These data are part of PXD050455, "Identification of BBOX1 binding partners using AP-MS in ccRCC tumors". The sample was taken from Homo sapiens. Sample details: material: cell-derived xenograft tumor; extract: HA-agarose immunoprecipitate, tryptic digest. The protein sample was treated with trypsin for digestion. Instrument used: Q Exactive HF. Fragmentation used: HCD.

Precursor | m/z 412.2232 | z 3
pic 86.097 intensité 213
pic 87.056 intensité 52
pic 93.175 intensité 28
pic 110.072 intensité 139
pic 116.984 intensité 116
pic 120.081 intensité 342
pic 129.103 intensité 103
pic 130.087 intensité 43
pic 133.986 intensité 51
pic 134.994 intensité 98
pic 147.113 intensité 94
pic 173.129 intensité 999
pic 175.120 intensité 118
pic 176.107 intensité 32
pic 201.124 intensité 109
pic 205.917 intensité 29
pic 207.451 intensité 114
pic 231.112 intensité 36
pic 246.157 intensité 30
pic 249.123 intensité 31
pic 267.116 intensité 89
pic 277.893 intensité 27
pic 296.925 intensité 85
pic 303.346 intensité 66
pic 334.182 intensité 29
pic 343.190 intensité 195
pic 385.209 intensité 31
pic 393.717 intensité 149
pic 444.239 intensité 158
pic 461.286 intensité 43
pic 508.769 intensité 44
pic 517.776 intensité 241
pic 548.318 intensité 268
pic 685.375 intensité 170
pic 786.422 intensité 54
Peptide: SLFTTHSSAKR (0.99)
Mods: none; Chemical formula: C53H87N17O17; Calculated monoisotopic mass: 1233.6466 Da; Error: +1.0 ppm; Bond coverage: 7 of 10; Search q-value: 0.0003; Source protein: Replication termination factor 2 (RTF2, Q9BY42); Location: 280-290; Organism: Homo sapiens; Neutral mass: 1233.648 Da; Order not shown by the fragments: S1-L2, S8-K10
Assignments: 86.097 imm(L/I) | 110.072 imm(H) | 120.081 imm(F) | 173.129 a2+ | 175.120 y1+ | 201.124 b2+ | 231.112 internal FT-H2O | 249.123 internal FT | 334.182 y6-H2O++ | 343.190 y6++ | 385.209 y7-NH3++ | 393.717 y7++ | 444.239 y8++ | 461.286 y4+ | 508.769 y9-H2O++ | 517.776 y9++ | 548.318 y5+ | 685.375 y6+ | 786.422 y7+